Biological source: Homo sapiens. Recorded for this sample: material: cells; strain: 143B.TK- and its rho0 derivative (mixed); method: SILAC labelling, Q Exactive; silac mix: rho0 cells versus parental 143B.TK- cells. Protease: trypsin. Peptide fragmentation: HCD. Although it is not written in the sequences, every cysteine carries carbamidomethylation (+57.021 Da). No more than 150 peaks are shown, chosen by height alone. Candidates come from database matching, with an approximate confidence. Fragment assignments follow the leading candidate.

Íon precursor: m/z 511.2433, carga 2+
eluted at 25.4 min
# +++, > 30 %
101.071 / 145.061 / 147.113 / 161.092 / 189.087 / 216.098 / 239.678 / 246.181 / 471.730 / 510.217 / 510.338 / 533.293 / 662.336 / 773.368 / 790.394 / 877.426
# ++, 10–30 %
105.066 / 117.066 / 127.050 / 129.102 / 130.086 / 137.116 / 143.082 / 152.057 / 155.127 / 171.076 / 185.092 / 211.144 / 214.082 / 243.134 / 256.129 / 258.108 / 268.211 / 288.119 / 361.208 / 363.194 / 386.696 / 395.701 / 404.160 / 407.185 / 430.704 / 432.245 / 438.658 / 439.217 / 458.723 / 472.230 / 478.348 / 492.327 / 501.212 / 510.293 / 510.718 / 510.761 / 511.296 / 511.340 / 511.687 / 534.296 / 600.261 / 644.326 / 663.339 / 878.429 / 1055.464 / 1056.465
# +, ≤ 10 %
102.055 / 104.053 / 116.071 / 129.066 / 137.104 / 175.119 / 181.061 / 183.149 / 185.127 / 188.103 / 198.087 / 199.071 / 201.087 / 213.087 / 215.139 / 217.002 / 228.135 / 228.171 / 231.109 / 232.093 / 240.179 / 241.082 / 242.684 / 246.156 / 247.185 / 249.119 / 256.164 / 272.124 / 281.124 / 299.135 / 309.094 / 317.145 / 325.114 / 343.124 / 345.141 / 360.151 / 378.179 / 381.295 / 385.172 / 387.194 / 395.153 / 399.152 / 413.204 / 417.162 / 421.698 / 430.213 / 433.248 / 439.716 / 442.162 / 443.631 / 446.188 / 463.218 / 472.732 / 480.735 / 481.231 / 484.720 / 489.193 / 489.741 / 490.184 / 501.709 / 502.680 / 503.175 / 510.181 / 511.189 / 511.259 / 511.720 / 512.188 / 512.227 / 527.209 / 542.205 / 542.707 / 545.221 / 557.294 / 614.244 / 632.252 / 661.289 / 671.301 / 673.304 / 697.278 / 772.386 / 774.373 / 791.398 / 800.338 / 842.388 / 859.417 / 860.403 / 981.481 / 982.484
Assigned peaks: y1 at 147.113, y2 at 246.181, y3 at 361.208, y4 at 432.245, y5 at 533.293, y6 at 662.336, y7 at 790.394, y7++ at 395.701, y8 at 877.426, y8++ at 439.217, b1 at 145.061, b2 at 232.093, b3 at 360.151, b4 at 489.193, y1-H2O at 129.102, y1-NH3 at 130.086, y2-H2O at 228.171, y6-H2O at 644.326, y7-H2O at 772.386, y7-NH3 at 773.368, y7-H2O++ at 386.696, y8-H2O at 859.417, y8-NH3 at 860.403, y8-H2O++ at 430.213, y8-NH3++ at 430.704, b2-H2O at 214.082, b3-NH3 at 343.124, a1 at 117.066, internal SQ-CO at 188.103, internal SQ-H2O at 198.087, internal SQ at 216.098, internal QE at 258.108, internal TAD at 288.119, internal SQE at 345.141, internal ETAD at 417.162, internal SQET at 446.188, immonium Q at 101.071, immonium E at 102.055, y2 13C at 247.185, y7-H2O++ 13C at 387.194, y4 13C at 433.248, y8++ 13C at 439.716, y5 13C at 534.296, y6 13C at 663.339, y7-NH3 13C at 774.373, y7 13C at 791.398, y8 13C at 878.429
Likeliest peptide: [Carbamyl]-TSQETADVK, very strong
Mods: carbamylation on the N-terminus
Molecular formula: C40H68N12O19
Calculated monoisotopic mass: 1020.4724 Da
Error: -0.3 ppm
Cleavages seen: 8 of 8
Measured neutral mass: 1020.472 Da